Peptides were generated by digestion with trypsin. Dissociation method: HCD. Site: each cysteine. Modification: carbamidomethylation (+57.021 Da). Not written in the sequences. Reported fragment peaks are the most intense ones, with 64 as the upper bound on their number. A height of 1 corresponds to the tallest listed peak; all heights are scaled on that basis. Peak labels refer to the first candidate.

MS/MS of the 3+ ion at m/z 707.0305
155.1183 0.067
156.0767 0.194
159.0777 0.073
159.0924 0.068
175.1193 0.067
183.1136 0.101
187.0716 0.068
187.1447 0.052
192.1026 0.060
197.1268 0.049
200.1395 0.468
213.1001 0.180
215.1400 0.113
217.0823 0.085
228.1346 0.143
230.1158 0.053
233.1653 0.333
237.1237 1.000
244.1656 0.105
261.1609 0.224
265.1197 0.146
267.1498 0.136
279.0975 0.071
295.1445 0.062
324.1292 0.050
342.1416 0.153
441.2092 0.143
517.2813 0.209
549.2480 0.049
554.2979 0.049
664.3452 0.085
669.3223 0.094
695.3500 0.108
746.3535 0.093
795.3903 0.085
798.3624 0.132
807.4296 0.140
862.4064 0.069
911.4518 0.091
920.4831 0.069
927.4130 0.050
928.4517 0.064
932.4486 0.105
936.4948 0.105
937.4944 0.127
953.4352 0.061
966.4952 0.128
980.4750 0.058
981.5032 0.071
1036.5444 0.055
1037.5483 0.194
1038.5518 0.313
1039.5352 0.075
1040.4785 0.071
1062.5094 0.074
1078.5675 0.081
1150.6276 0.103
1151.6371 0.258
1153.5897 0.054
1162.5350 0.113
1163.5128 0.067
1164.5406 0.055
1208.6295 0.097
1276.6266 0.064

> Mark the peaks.
m/z 156.0767: y1 +H
m/z 213.1001: y2 +G
m/z 342.1416: y3 +E
m/z 441.2092: y4 +V
m/z 554.2979: y5 +I
m/z 669.3223: y6 +D
m/z 798.3624: y7 +E
m/z 911.4518: y8 +I
m/z 1040.4785: y9 +E
m/z 1153.5897: y10 +I
m/z 228.1346: b2 +NL
m/z 966.4952: b9
m/z 1208.6295: b11 +IE
m/z 324.1292: y3-H2O
m/z 795.3903: y14-NH3 2+
m/z 200.1395: a2

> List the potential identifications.
NLSVVHSTQIEIEDIVEGH [confident, 99%]

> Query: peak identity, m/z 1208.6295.
What appears at m/z 1208.6295 is b11, namely the first 11 residues (NLSVVHSTQIE), charge 1+.

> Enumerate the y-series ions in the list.
y1, y2, y3, y4, y5, y6, y7, y8, y9 and y10.

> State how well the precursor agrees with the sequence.
Calculated m/z 707.0270 implies an error of +4.9 ppm.